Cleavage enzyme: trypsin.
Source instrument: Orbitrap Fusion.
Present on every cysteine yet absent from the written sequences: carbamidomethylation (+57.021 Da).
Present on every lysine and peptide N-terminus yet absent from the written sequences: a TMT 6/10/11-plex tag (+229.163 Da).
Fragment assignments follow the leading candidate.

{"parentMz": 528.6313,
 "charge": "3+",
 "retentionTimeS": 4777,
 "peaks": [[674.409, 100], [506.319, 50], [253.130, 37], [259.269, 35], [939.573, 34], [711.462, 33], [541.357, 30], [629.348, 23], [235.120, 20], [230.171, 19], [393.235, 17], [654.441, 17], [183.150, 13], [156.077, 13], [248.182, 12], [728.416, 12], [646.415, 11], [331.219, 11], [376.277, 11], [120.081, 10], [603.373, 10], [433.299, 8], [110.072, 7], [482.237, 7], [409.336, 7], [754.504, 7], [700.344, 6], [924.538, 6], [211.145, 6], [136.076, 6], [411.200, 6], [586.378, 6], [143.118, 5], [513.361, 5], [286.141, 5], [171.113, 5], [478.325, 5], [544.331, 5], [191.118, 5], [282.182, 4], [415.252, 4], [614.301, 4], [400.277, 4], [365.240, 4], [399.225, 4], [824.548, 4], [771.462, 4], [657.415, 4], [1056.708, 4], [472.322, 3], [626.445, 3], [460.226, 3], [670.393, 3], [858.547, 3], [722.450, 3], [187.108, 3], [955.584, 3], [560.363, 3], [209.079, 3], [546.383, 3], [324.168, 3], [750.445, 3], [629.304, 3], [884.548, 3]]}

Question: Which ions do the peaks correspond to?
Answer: 674.409 b4, 506.319 b2, 253.130 y2, 235.120 y2-H2O, 230.171 whole tag, 393.235 b1, 183.150 int(IP-CO), 156.077 y1, 646.415 a4, 120.081 F immonium, 603.373 b3, 110.072 H immonium, 482.237 y5, 700.344 y7, 211.145 int(IP), 136.076 Y immonium, 411.200 y4, 478.325 a2, 282.182 int(IPA), 365.240 a1, 771.462 b5, 955.584 b7, 324.168 y3, 629.304 y6, 884.548 b6

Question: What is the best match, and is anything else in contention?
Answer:
- YIPAPIAFASAPH	99%